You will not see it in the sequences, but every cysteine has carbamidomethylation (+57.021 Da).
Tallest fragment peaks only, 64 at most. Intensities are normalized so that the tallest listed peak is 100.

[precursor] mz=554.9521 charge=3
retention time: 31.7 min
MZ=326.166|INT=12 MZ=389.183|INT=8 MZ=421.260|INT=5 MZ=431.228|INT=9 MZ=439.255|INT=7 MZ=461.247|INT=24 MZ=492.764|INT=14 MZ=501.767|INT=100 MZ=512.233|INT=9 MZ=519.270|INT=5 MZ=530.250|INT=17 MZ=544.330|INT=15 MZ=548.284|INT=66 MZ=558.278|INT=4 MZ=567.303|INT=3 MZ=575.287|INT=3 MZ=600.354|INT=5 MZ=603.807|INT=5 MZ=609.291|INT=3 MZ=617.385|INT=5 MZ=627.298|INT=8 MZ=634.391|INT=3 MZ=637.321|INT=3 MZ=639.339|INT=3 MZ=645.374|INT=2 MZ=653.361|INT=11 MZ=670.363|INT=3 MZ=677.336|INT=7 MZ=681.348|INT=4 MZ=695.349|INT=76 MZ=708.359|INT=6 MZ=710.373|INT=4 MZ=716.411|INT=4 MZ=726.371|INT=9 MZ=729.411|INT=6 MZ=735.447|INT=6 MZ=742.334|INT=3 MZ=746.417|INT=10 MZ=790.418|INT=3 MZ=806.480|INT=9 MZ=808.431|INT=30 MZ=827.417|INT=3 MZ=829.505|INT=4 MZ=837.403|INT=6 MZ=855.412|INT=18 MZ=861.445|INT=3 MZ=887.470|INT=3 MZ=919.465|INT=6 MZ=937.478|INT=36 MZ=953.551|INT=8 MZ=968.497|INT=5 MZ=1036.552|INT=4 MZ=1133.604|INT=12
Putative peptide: IAESEPVELFSSAQR
Confidence in the match: 0.99
Monoisotopic mass: 1661.8261 Da
Share of listed intensity explained: 56%
Backbone bonds with an ion: 7 of 14
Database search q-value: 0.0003
Precursor neutral mass: 1661.834 Da
Residues the ladder does not order: I1-E5, S12-R15
Annotation:
- 461.25: y4
- 548.28: y5
- 695.35: y6
- 808.43: y7
- 937.48: y8
- 1036.55: y9
- 1133.60: y10
- 567.30: y10^2
- 530.25: b5
- 627.30: b6
- 726.37: b7
- 855.41: b8
- 968.50: b9
- 677.34: y6-H2O
- 790.42: y7-H2O
- 919.47: y8-H2O
- 512.23: b5-H2O
- 609.29: b6-H2O
- 708.36: b7-H2O
- 837.40: b8-H2O
- 827.42: a8
- 439.26: internal-PVEL

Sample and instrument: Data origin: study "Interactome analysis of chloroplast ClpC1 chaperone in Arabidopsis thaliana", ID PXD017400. The biological source of the sample is Arabidopsis thaliana. Recorded for this sample: material: rosette leaf, StrepTactin affinity eluate. Peptides were generated by digestion with trypsin. Tandem mass spectra were obtained on Q Exactive.